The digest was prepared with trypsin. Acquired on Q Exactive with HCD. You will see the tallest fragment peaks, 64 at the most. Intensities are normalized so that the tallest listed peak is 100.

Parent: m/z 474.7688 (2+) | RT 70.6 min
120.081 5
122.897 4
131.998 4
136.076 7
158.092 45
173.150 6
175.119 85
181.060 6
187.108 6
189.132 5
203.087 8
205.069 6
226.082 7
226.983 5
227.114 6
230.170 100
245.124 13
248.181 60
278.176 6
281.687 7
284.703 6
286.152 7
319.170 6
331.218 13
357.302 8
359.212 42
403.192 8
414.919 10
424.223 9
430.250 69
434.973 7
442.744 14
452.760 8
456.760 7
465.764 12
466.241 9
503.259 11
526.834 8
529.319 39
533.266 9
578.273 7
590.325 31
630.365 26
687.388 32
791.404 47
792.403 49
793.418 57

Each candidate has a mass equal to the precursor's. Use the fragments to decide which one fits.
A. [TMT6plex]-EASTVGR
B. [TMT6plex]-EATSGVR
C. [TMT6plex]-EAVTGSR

C, which is [TMT6plex]-EAVTGSR. Matches among the b and y ions: 4 for A, 4 for B and 8 for C.

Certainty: fairly high, 95%
Peak identities: y(1)-NH3 = 158.092; y(1) = 175.119; cleaved tag = 230.170; y(2)-NH3 = 245.124; y(3) = 319.170; a(1) = 331.218; b(1) = 359.212; y(4)-NH3 = 403.192; b(2) = 430.250; precursor-H2O(2+) = 465.764; b(3) = 529.319; y(6) = 590.325; b(4) = 630.365; b(5) = 687.388